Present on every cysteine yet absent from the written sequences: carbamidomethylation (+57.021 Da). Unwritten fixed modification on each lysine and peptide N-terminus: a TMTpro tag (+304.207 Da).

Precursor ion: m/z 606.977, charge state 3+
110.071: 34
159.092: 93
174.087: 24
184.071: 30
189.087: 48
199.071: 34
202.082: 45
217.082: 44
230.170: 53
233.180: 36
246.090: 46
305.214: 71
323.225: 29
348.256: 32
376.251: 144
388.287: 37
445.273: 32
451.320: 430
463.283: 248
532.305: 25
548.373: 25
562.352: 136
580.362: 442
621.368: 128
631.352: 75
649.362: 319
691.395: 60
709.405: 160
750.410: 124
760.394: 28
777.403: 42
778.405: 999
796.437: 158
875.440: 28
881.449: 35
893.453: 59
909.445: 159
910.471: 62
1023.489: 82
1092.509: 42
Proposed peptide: ASWEMNSEEK - almost certain
PTMs: only the fixed ones
Monoisotopic mass: 1817.9115 Da
Cleavages seen: 9 of 9
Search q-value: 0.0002
Measured neutral mass: 1817.909 Da
Annotated peaks:
m/z 159.092: imm W
m/z 174.087: int NS-CO
m/z 184.071: int NS-H2O
m/z 189.087: int SE-CO
m/z 199.071: int SE-H2O
m/z 202.082: int NS
m/z 217.082: int SE
m/z 246.090: int MN
m/z 305.214: cleaved tag
m/z 348.256: a1+
m/z 376.251: b1+
m/z 445.273: b2-H2O+
m/z 451.320: y1+
m/z 463.283: b2+
m/z 562.352: y2-H2O+
m/z 580.362: y2+
m/z 621.368: a3+
m/z 631.352: b3-H2O+
m/z 649.362: b3+
m/z 691.395: y3-H2O+
m/z 709.405: y3+
m/z 750.410: a4+
m/z 760.394: b4-H2O+
m/z 778.405: b4+
m/z 796.437: y4+
m/z 881.449: a5+
m/z 893.453: y5-NH3+
m/z 909.445: b5+
m/z 910.471: y5+
m/z 1023.489: b6+
m/z 1092.509: b7-H2O+

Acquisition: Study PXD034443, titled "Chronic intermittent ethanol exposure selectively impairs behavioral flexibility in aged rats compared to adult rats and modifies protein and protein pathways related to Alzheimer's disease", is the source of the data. The sample was obtained from Rattus norvegicus. The sample: material: hippocampus; time: aged (70 weeks old at start); tmt mix: ethanol gavage and water gavage rats; fraction: 21. The protease used was trypsin. Instrument | Q Exactive HF.